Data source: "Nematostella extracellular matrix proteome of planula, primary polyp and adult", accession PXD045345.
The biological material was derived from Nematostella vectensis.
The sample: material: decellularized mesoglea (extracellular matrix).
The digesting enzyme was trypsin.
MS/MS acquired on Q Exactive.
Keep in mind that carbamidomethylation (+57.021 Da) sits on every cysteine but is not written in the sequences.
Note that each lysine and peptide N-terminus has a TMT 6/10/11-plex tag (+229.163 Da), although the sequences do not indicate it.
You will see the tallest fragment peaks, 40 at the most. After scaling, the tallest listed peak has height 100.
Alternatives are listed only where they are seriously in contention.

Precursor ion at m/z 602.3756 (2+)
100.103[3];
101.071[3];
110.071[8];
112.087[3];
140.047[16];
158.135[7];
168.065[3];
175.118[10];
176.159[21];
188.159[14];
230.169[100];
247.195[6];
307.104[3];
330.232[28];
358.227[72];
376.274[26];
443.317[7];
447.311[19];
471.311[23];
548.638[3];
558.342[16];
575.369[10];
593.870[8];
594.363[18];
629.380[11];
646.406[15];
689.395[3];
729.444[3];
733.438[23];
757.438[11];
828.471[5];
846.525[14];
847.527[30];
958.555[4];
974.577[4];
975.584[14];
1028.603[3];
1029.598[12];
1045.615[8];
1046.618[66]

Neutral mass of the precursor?
1202.737 Da. Working: subtract the proton mass 1.00728 from the m/z, then multiply by 2.

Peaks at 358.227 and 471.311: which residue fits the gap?
gap=113.084; residue=leucine or isoleucine (L/I); residue mass=113.084

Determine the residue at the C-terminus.
Lysine, written K.

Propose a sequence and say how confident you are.
QISAQAK
Confidence: 0.99

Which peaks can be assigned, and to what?
101.071 = immonium Q, 230.169 = cleaved tag, 330.232 = a1, 358.227 = b1, 376.274 = y1, 443.317 = a2, 447.311 = y2, 471.311 = b2, 558.342 = b3, 575.369 = y3, 629.380 = b4, 646.406 = y4, 729.444 = a5, 733.438 = y5, 757.438 = b5, 828.471 = b6, 846.525 = y6

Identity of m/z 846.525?
m/z: 846.525 | Ion: y6 | Description: the last 6 residues (ISAQAK), charge 1+

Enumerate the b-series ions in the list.
b1, b2, b3, b4, b5 and b6.

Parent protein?
Sorting nexin-8 (NEMVEDRAFT_v1g248001, A7SXR2), residues 470 to 476.